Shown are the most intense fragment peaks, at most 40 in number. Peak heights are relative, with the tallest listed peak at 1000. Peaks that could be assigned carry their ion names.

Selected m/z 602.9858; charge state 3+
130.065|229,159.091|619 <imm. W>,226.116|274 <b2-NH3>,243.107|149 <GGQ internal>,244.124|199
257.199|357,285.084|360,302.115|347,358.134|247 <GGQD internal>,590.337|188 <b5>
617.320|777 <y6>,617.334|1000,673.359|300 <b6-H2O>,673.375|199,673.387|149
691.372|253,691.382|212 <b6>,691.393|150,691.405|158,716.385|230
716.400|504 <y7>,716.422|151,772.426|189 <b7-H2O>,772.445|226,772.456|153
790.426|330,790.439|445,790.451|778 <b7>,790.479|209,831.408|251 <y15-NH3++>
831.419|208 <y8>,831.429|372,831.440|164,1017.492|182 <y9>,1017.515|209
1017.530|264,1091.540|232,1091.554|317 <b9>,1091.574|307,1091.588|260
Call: KNISFTVWDVGGQDKI
Estimated confidence: highly likely
PTMs: none
Elemental formula: C82H127N21O25
Error: +2.4 ppm
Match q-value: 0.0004
Neutral mass: 1805.936 Da

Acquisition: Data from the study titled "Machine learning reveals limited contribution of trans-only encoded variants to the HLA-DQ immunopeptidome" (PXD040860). Source organism: Homo sapiens. The sample: run type: fraction series; strain: IHW09060; material: HLA-homozygous B lymphoblastoid cells; medium: RPMI with 15% fetal bovine serum and sodium pyruvate; extract: HLA-DQ-bound peptides (SPVL3 antibody affinity eluate); fraction: RP-HPLC fraction 23. No protease was added before measurement. Spectra from TripleTOF 5600.